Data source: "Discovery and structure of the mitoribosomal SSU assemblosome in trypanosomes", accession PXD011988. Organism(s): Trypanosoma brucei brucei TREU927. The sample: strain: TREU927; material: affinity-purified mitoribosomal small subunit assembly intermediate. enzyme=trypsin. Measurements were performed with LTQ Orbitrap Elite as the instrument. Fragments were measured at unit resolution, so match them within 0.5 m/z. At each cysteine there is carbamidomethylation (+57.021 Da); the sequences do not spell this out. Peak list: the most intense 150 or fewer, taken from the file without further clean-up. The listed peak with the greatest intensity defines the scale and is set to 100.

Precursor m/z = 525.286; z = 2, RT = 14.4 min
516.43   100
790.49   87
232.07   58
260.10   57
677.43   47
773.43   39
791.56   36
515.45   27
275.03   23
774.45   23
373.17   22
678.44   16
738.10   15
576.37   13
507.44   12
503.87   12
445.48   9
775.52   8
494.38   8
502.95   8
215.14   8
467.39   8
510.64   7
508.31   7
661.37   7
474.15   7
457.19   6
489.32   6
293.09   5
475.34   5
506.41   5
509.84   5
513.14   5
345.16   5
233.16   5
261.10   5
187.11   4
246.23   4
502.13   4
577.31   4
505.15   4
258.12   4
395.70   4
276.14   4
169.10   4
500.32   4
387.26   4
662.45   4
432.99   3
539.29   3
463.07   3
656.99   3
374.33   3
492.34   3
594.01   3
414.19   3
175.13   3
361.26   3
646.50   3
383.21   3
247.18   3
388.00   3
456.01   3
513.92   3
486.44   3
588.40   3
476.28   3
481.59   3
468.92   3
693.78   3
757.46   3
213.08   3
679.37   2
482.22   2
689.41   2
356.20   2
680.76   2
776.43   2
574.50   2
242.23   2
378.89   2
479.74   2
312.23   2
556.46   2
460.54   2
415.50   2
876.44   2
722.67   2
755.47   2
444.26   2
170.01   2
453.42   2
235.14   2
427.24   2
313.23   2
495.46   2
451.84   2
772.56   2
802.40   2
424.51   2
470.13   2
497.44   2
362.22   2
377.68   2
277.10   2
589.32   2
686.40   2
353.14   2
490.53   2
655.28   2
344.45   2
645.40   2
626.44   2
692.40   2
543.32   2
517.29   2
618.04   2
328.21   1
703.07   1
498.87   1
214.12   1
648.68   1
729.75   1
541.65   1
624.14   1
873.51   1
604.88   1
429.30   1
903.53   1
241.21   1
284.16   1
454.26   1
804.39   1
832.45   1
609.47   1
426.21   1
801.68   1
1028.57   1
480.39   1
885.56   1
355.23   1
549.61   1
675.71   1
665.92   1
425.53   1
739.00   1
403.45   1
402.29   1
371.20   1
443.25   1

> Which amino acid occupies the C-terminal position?
Lysine, written K.

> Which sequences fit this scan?
CVITSQTLK (confidence 99%)

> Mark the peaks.
516.43	p-H2O++
790.49	y(7)
232.07	a(2)
260.10	b(2)
677.43	y(6)
773.43	y(7)-NH3 or b(7)-NH3
791.56	y(7) M+1
373.17	b(3)
678.44	y(6) M+1
576.37	y(5)
445.48	y(8)++
489.32	y(4)
345.16	a(3)
577.31	y(5) M+1
374.33	b(3) M+1
361.26	y(3)
689.41	b(6)

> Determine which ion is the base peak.
m/z 516.43 represents p-H2O++, namely the whole peptide after loss of water.

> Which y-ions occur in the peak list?
y3, y4, y5, y6, y7 and y8.

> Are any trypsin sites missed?
None.

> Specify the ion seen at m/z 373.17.
m/z 373.17 = b(3); the first 3 residues (CVI), charge 1+.